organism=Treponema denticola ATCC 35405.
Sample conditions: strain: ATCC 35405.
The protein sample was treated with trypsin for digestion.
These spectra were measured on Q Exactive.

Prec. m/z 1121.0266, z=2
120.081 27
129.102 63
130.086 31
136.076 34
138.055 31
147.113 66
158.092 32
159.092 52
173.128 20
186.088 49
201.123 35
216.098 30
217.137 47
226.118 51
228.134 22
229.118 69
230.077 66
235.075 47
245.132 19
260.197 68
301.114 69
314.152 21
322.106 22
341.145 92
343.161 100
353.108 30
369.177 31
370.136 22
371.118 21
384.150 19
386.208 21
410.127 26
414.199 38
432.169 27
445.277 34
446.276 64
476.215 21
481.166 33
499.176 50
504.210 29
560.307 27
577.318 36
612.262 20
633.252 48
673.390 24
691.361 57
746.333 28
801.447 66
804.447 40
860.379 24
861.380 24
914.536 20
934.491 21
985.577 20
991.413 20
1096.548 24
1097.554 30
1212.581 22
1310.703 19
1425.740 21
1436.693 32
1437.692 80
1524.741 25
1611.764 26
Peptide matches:
1. MISM(+15.99)SSVDGANM(+15.99)ALGALDNALK (prob. 90%)
Chemical formula: C91H157N25O34S3; Calculated mass: 2240.0487 Da; Precursor mass error: -4.5 ppm; Source protein: Flagellin (TDE_1475, Q73MN3); Observed mass: 2240.039 Da
What each peak is:
| m/z | ion |
|---|---|
| 129.10 | y1-H2O |
| 130.09 | y1-NH3 |
| 147.11 | y1 |
| 217.14 | a2 |
| 245.13 | b2 |
| 260.20 | y2 |
| 314.15 | b3-H2O |
| 445.28 | y4 |
| 560.31 | y5 |
| 673.39 | y6 |
| 801.45 | y8 |
| 860.38 | b9-CH4SO |
| 861.38 | b9-CH4SO+i |
| 914.54 | y9 |
| 985.58 | y10 |
| 1310.70 | y14-CH4SO |
| 1425.74 | y15-CH4SO |